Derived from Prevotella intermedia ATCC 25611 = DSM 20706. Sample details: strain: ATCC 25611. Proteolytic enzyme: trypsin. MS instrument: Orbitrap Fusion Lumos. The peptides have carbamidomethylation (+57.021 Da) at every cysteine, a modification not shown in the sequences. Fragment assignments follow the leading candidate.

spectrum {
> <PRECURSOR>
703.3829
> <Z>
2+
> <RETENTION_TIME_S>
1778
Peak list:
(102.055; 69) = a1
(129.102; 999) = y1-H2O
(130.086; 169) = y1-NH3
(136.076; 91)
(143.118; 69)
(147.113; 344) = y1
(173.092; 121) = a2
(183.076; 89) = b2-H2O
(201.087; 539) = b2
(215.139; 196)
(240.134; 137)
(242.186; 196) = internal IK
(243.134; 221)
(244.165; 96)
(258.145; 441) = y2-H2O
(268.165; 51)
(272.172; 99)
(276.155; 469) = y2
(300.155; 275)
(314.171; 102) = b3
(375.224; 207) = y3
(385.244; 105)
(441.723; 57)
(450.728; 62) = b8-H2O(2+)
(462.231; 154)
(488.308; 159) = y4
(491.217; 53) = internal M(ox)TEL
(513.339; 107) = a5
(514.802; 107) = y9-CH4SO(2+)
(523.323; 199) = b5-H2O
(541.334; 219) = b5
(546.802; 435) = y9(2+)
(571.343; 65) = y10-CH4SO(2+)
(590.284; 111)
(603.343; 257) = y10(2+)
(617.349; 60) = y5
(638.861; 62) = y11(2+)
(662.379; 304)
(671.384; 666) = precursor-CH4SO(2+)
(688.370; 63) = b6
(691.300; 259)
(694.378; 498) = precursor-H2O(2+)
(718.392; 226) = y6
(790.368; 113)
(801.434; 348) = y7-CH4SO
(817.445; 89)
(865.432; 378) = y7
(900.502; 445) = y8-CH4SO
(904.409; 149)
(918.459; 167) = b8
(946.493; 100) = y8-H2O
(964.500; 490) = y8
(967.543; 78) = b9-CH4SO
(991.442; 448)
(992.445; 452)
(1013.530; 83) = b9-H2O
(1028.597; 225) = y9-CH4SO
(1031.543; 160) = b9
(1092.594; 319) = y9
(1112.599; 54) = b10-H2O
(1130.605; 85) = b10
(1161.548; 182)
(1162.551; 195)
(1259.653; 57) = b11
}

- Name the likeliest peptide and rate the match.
  EAIKVM(ox)TELVEK [99%]
Another precursor seems to contribute: LEGISNVNDETGR (2+), giving b2 243.134, b3 300.155, y4 462.231, y6 691.300, y7 790.368, y8 904.409, y9 991.442, y11 1161.548